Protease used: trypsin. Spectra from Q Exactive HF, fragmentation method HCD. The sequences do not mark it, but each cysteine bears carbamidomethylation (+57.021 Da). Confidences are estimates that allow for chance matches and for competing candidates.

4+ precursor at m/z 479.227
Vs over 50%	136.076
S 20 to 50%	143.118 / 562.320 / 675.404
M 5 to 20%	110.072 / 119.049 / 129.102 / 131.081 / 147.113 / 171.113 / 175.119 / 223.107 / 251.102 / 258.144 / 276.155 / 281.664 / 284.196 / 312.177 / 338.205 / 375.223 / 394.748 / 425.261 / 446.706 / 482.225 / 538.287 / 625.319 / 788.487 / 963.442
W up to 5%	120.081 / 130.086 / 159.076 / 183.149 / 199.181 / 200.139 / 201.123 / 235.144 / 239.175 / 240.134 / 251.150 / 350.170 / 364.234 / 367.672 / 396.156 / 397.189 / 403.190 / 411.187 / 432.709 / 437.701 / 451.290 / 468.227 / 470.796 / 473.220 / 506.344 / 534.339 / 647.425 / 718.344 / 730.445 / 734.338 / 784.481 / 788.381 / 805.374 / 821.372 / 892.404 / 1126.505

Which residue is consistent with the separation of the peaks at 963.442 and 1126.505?
The observed gap, 163.063, agrees with the residue mass of tyrosine (Y), 163.063.

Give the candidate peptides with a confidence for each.
SASPHHGFAAYYSYVEK
Confidence: 99%
Other possibilities: nothing close

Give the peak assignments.
110.072 immonium H, 120.081 immonium F, 129.102 y1-H2O, 130.086 y1-NH3, 131.081 a2, 136.076 immonium Y, 147.113 y1, 159.076 b2, 223.107 YS-CO internal, 251.102 YS internal, 258.144 y2-H2O, 276.155 y2, 350.170 SYV internal, 375.223 y3, 411.187 b8^2+, 437.701 b9-H2O^2+, 446.706 b9^2+, 473.220 b10-H2O^2+, 482.225 b10^2+, 538.287 y4, 625.319 y5, 788.381 y6, 821.372 b8, 892.404 b9, 963.442 b10, 1126.505 b11

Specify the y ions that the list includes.
y1, y2, y3, y4, y5 and y6.

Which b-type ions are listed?
b2, b8, b9, b10 and b11.